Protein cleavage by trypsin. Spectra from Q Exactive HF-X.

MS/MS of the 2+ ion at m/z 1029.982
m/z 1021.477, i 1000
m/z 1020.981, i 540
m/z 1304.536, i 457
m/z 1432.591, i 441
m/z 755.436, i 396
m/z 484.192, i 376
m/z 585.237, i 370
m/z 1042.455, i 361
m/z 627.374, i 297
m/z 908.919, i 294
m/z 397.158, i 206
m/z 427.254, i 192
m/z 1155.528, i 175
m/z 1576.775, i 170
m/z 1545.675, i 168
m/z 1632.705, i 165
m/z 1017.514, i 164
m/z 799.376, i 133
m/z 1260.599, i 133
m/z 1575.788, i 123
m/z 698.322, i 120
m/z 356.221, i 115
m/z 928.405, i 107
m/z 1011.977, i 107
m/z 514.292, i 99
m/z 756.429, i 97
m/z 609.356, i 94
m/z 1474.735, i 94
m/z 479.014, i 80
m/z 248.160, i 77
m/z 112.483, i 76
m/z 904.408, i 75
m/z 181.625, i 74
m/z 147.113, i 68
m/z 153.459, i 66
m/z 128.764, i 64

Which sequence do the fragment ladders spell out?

Precursor neutral mass is 2057.949 Da (m/z 1029.982, charge state 2+).

From the C-terminus, the y series, with water plus one proton (19.018) as its origin:
y1 147.113: +128.095 = K
y2 248.160: +101.047 = T
y3 397.158: +148.998 = C(+45.99)
y4 484.192: +87.034 = S
y5 585.237: +101.045 = T
y6 698.322: +113.085 = L/I
y7 799.376: +101.054 = T
y8 928.405: +129.029 = E
y9 1042.455: +114.050 = N
y10 1155.528: +113.073 = L/I
y11 1304.536: +149.008 = C(+45.99)
y12 1432.591: +128.055 = Q
y13 1545.675: +113.084 = L/I
y14 1632.705: +87.030 = S
Step from the last y ion to MH+: 426.25 = residues not identified by this step

b series | from N-terminus | start H+ (1.007):
b(n) 356.221: +355.214 = residues not identified by this step
b(n) 427.254: +71.033 = A
b(n) 514.292: +87.038 = S
b(n) 627.374: +113.082 = L/I
b(n) 755.436: +128.062 = Q
b(n) 1017.514: +262.078 = perhaps C(+45.99) + L/I, or D + F, or D + M(+15.99), or M + M (order unknown)
b(n) 1260.599: +243.085 = perhaps D + Q, or E + N, or G + W (order unknown)
b(n) 1474.735: +214.136 = perhaps L/I + T (order unknown)
b(n) 1575.788: +101.053 = T

The steps fix (355.214 Da)ASLQC[+45.9877]LNETLTSC[+45.9877]TK, where a mass stands for residues that they leave open. Read L as L or I.

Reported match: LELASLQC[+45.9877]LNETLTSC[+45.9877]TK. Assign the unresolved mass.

Gap 355.214 -> LEL (355.211)
Total: 2057.951 Da calculated, 2057.949 Da from the precursor.

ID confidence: confident
Peak assignments: y1 = 147.113, y2 = 248.160, b3 = 356.221, y3 = 397.158, b4 = 427.254, y4 = 484.192, b5 = 514.292, y5 = 585.237, b6-H2O = 609.356, b6 = 627.374, y6 = 698.322, b7 = 755.436, y7 = 799.376, y16 2+ = 908.919, y8 = 928.405, b9 = 1017.514, prec-H2O 2+ = 1020.981, prec-NH3 2+ = 1021.477, y9 = 1042.455, y10 = 1155.528, b11 = 1260.599, y11 = 1304.536, y12 = 1432.591, b13 = 1474.735, y13 = 1545.675, b14 = 1575.788, y14 = 1632.705